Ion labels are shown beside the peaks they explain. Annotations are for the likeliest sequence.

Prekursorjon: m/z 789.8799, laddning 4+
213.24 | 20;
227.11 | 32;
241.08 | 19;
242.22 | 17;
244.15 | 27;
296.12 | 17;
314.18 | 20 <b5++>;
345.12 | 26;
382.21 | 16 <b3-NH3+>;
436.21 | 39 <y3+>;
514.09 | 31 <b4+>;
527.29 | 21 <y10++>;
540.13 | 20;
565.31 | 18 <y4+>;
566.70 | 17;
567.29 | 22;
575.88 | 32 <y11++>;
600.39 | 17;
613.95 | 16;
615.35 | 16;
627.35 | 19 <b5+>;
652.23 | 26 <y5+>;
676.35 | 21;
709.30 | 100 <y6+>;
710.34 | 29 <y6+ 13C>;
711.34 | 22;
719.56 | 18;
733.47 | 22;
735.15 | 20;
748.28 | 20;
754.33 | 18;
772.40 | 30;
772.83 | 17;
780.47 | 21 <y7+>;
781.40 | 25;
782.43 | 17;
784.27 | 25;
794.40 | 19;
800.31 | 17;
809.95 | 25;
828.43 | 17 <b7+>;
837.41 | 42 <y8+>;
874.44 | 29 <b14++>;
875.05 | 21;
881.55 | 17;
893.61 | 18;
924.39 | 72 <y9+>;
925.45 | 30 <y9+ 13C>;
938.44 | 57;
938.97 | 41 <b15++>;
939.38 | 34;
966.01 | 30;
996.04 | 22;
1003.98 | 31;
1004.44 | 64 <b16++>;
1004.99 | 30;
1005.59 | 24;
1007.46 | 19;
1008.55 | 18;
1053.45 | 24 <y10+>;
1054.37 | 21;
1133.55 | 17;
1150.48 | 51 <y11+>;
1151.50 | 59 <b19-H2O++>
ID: LERDLSNKKIYQEEEMPESGAGSEFNR
Chance of being right: 0.99
Modified residues: none
Chemical formula: C133H210N38O49S
Monoisotopic mass: 3155.4830 Da
Cleavages seen: 14 of 26
Precursor neutral mass: 3155.490 Da
Order taken from the database: L1-D4, S6-N7, K8-E14, F25-R27

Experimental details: The sample was taken from Homo sapiens. Recorded for this sample: strain: HEK293A; material: cells; genotype: co-transfected NTD-RRP1B and CTD-PP1g split TurboID; treatment: biotin labeling; time: 4 h biotin labeling; extract: streptavidin affinity purification, on-bead digestion. The proteins underwent trypsin digestion. MS instrument: LTQ Orbitrap | fragmentation: HCD. The fragment scans are low resolution (about ±0.5 m/z).